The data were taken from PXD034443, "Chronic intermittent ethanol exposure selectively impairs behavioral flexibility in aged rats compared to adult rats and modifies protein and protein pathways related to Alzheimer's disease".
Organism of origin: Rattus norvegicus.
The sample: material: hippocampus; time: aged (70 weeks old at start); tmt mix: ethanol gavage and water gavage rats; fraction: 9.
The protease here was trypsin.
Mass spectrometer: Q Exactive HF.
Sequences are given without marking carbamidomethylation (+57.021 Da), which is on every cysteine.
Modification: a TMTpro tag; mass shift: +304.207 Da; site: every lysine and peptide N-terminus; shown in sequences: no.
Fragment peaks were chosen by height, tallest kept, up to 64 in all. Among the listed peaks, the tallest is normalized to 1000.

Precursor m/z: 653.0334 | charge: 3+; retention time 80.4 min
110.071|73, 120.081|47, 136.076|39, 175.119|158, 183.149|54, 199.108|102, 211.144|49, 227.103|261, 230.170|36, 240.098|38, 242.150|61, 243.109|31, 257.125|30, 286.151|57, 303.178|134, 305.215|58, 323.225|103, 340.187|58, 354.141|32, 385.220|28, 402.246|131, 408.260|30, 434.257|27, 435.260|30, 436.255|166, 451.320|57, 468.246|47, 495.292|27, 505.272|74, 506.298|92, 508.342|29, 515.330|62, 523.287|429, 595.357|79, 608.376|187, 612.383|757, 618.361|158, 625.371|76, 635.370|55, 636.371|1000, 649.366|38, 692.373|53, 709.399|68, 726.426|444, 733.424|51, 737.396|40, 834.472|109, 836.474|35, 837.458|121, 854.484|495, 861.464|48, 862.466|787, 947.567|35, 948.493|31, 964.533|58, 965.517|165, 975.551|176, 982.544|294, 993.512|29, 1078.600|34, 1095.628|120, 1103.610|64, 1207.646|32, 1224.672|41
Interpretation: MSLPELQQNPLVQR
Probability correct: 0.99
Modified residues: only the fixed ones
Intensity explained: 87%
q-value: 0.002
Protein match: Calcineurin subunit B type 1 (Ppp3r1, P63100)
Location: 44-57
Species: Rattus norvegicus
Stretches of unproven order: none
Ions assigned: 175.119 -> y1; 183.149 -> int LP-28; 199.108 -> int PE-28; 211.144 -> int LP; 227.103 -> int PE; 242.150 -> int LQ; 243.109 -> int QN; 257.125 -> int QQ; 286.151 -> y2-17; 303.178 -> y2; 305.215 -> cleaved tag; 340.187 -> int LPE; 385.220 -> y3-17; 402.246 -> y3; 408.260 -> a1; 436.255 -> b1; 468.246 -> int PELQ; 495.292 -> a2; 505.272 -> b2-18; 515.330 -> y4; 523.287 -> b2; 595.357 -> y5-17; 608.376 -> a3; 612.383 -> y5; 618.361 -> b3-18; 636.371 -> b3; 709.399 -> y6-17; 726.426 -> y6; 733.424 -> b4; 834.472 -> a5; 837.458 -> y7-17; 854.484 -> y7; 862.466 -> b5; 965.517 -> y8-17; 975.551 -> b6; 982.544 -> y8; 1078.600 -> y9-17; 1095.628 -> y9; 1103.610 -> b7; 1207.646 -> y10-17; 1224.672 -> y10